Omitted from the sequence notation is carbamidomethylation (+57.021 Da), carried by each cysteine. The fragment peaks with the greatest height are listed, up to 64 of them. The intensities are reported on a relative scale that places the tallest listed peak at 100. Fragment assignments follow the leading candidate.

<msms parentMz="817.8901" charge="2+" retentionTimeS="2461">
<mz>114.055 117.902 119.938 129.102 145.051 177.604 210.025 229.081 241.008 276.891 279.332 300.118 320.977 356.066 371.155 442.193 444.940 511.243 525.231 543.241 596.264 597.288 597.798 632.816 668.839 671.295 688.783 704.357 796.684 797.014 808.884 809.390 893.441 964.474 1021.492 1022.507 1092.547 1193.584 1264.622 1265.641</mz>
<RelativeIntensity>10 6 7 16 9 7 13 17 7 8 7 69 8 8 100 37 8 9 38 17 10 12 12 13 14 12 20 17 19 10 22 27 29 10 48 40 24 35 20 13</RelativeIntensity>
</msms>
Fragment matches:
* 114.055 = b1
* 129.102 = y1-H2O
* 229.081 = b2
* 300.118 = b3
* 371.155 = b4
* 442.193 = b5
* 525.231 = b6-H2O
* 543.241 = b6
* 596.264 = b7-H2O
* 597.288 = y14^2
* 632.816 = y15^2
* 671.295 = b8
* 808.884 = precursor-H2O^2
* 809.390 = precursor-NH3^2
* 893.441 = y10
* 964.474 = y11
* 1021.492 = y12
* 1092.547 = y13
* 1193.584 = y14
* 1264.622 = y15
Interpretation: [+42.0106]-ADAAATAGAGGSGTRSGSK
ID confidence: very strong, 99%
PTMs: acetylation on the N-terminus
Formula: C63H107N23O28
Calculated mass: 1633.7656 Da
Bond coverage: 9 of 18
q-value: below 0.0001
Protein: Transcription initiation factor TFIID subunit 8 (TAF8, Q7Z7C8)
Protein positions: 2-20
Precursor neutral mass: 1633.766 Da
Stretches of unproven order: G10-K19

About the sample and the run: Species in the dataset: Homo sapiens and Mus musculus. Enzyme used for proteolysis: trypsin. Mass spectrometer used: Q Exactive.